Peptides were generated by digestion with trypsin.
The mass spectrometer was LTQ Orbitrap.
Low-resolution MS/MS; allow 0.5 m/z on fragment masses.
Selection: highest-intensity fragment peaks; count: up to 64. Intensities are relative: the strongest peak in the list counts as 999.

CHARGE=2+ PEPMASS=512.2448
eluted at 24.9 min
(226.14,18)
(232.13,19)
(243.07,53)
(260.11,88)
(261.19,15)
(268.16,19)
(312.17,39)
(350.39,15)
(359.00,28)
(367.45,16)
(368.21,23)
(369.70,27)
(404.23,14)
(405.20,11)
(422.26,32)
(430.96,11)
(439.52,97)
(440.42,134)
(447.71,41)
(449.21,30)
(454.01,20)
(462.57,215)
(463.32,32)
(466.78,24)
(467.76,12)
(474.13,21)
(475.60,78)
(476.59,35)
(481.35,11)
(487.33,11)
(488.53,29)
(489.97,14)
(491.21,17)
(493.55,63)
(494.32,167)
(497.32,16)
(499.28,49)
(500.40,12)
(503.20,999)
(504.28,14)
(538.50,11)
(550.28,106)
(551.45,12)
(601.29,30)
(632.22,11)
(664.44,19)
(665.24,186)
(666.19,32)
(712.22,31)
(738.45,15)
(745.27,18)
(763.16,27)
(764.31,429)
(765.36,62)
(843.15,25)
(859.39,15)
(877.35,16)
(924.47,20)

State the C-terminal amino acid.
Arginine, symbol R.

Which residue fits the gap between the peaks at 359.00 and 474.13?
Taking the difference yields 115.13, in agreement with aspartate (D), residue mass 115.03.

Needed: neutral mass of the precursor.
It is 1022.475 Da, since (m/z − 1.00728) × 2 gives that value.

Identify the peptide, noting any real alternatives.
VC(cam)VDTHMR(+6) (secure)

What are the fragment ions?
243.07 b2-NH3 | 260.11 b2 | 312.17 y2 | 359.00 b3 | 449.21 y3 | 462.57 y7^2 | 474.13 b4 | 503.20 p-H2O^2 | 550.28 y4 | 551.45 y4 isotope | 665.24 y5 | 666.19 y5 isotope | 712.22 b6 | 764.31 y6 | 765.36 y6 isotope

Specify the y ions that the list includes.
y2, y3, y4, y5, y6 and y7.